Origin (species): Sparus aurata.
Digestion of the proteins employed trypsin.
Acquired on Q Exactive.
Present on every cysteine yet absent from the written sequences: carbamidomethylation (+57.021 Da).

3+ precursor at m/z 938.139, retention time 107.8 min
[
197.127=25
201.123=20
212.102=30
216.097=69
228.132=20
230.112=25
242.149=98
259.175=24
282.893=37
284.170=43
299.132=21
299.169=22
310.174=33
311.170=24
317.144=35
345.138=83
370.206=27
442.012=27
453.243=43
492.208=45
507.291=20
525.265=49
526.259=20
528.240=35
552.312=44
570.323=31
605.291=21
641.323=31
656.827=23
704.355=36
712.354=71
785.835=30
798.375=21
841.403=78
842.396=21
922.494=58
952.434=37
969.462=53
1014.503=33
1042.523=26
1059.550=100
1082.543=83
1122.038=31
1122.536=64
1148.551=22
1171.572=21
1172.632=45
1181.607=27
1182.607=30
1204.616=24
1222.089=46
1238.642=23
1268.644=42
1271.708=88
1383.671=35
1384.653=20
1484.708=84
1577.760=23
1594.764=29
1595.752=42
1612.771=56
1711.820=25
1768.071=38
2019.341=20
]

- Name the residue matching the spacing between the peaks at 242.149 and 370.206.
  Observed difference: 128.057. Matching residue: glutamine (Q). Residue mass: 128.059.

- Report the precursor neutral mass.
  Multiplying (m/z − 1.00728) by 3 gives a neutral mass of 2811.395 Da.

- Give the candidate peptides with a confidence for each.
  1. AGLQTVSQTNTVQTDSVLQEALDEHK | high

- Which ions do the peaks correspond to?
  201.12 [TV internal]; 212.10 [QT-H2O internal]; 228.13 [VQ internal]; 230.11 [QT internal]; 242.15 [b(3)]; 284.17 [y(2)]; 299.13 [SQT-H2O internal]; 299.17 [GLQ internal]; 317.14 [SQT internal]; 370.21 [b(4)]; 453.24 [b(5)-H2O]; 528.24 [y(4)]; 552.31 [b(6)-H2O]; 570.32 [b(6)]; 641.32 [y(5)]; 712.35 [y(6)]; 798.38 [y(14)-NH3++]; 841.40 [y(7)]; 952.43 [y(8)-NH3]; 969.46 [y(8)]; 1014.50 [y(18)++]; 1082.54 [y(9)]; 1122.04 [y(20)++]; 1122.54 [y(20)++ isotope]; 1171.57 [y(21)++]; 1181.61 [y(10)]; 1182.61 [b(12)-H2O]; 1222.09 [y(22)++]; 1268.64 [y(11)]; 1383.67 [y(12)]; 1484.71 [y(13)]; 1594.76 [y(14)-H2O]; 1595.75 [y(14)-NH3]; 1612.77 [y(14)]
Probable second peptide in the scan: TNEFIVIHNGIITNYK (2+, m/z 938.50): 216.10 [b(2)]; 310.17 [y(2)]; 345.14 [b(3)]; 492.21 [b(4)]; 525.27 [y(4)]; 605.29 [b(5)]; 704.36 [b(6)]; 922.49 [y(8)]; 1059.55 [y(9)]; 1172.63 [y(10)]; 1238.64 [b(11)]; 1271.71 [y(11)]